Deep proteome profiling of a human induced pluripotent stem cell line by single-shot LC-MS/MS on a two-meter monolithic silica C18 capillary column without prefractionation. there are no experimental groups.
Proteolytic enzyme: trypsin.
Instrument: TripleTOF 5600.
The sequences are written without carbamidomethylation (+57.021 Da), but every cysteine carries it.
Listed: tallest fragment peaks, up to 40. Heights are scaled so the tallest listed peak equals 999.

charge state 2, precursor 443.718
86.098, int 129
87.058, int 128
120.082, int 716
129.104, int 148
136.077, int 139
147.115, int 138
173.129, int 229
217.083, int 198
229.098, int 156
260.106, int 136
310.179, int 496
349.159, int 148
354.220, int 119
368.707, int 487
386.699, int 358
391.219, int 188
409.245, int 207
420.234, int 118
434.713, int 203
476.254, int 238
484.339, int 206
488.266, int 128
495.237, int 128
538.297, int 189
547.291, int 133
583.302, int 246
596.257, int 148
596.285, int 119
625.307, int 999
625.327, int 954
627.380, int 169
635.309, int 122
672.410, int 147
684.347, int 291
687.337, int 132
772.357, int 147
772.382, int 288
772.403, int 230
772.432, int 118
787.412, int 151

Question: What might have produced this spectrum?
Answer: {"GGFSEVYK": "99%"}

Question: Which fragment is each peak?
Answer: {"y(5)": 625.327, "F immonium": 120.082, "y(2)": 310.179, "y(6)²⁺": 386.699, "y(6)": 772.382, "y(3)": 409.245, "p-H2O²⁺": 434.713, "y(4)": 538.297, "y(1)-H2O": 129.104, "b(4)": 349.159, "Y immonium": 136.077, "y(1)": 147.115}

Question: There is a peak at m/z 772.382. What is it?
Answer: m/z 772.382 = y(6); the last 6 residues (FSEVYK), charge 1+.

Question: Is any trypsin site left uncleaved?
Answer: None were missed.